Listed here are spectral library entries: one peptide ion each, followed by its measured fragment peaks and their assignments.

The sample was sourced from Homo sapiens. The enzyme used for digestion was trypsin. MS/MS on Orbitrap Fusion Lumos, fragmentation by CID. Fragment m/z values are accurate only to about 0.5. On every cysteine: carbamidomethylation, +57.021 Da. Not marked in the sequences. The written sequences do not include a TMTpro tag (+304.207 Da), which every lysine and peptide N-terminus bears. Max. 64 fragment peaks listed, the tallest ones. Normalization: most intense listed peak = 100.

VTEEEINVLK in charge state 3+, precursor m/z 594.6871
228.12  2
246.14  2
389.35  2 <y4^2>
389.82  2
390.37  5
404.28  2 <b1>
432.22  10
446.75  2 <b5^2>
451.33  53 <y1>
452.31  8 <y1 M+1>
502.85  2
503.46  43 <b6^2>
504.44  2
546.14  2
546.48  3 <y2-18>
548.42  5
551.15  2
552.21  3
555.28  3
560.32  22 <b7^2>
560.82  9
561.27  11
561.88  2
563.36  5
564.00  3
564.42  75 <y2>
565.36  14 <y2 M+1>
582.60  2
582.98  4
583.28  2
586.06  2
588.56  2
588.97  5
601.26  4
602.85  8
609.28  4
609.85  100 <b8^2>
610.41  51
611.34  2
611.93  3
617.85  3
618.26  3
657.37  9 <b9-18^2>
657.82  8
658.37  4
663.47  6 <y3>
666.59  78 <b9^2>
667.68  2
674.51  1
676.39  11
680.40  8
761.36  3
769.45  3
777.44  3 <y4>
778.50  2 <y4 M+1>
779.47  4
858.14  2
876.33  3
892.44  12 <b5>
893.42  2 <b5 M+1>
1004.52  2
1005.57  5 <b6>
1091.46  2
1119.58  2 <b7>
Confidence: 99%